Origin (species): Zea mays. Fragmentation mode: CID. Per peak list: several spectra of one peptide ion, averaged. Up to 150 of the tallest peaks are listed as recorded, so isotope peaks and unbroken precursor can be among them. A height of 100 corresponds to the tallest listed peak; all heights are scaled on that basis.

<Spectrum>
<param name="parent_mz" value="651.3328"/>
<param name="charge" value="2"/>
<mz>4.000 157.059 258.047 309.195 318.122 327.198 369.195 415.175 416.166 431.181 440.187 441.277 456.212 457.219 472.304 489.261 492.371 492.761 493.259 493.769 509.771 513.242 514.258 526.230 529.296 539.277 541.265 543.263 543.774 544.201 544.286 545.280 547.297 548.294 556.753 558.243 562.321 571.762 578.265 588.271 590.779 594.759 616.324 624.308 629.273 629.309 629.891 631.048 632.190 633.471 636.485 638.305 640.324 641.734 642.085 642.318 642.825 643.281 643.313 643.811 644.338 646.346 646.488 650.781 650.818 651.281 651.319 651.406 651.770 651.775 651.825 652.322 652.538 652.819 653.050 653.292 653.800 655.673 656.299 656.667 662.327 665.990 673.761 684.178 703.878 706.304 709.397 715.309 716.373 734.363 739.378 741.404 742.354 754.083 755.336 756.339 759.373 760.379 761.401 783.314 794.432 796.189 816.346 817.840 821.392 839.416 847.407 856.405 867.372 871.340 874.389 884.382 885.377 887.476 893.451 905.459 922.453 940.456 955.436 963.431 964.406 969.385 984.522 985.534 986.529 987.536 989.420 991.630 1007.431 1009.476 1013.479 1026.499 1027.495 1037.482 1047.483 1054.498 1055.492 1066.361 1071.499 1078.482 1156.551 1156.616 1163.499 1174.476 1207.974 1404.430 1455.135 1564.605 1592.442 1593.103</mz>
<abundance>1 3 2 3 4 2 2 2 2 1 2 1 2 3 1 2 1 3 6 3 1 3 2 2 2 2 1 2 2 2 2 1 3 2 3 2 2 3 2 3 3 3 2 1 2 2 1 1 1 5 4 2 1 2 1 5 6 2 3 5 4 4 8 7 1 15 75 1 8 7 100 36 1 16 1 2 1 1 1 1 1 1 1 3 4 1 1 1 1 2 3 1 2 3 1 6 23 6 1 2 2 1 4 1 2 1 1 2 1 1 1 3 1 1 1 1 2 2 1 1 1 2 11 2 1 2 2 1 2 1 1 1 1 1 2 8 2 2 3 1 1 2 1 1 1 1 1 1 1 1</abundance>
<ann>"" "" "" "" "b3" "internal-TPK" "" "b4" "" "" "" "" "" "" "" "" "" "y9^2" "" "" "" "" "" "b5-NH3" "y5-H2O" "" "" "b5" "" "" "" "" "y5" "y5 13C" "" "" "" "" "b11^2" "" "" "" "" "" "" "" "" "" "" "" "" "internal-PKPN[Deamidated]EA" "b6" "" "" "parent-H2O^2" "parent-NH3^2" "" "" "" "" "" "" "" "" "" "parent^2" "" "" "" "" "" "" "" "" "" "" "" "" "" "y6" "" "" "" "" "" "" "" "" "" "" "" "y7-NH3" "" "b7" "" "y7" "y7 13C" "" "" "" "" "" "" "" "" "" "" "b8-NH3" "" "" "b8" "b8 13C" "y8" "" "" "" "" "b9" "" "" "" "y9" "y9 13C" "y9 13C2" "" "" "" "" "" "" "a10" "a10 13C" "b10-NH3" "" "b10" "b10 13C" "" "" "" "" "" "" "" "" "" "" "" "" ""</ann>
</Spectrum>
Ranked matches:
1) SETPKPN[Deamidated]EAVTK, 0.99
Modified residues: deamidation on N7
Monoisotopic mass: 1300.6511 Da
Explained intensity: 32%
Order not shown by the fragments: S1-T3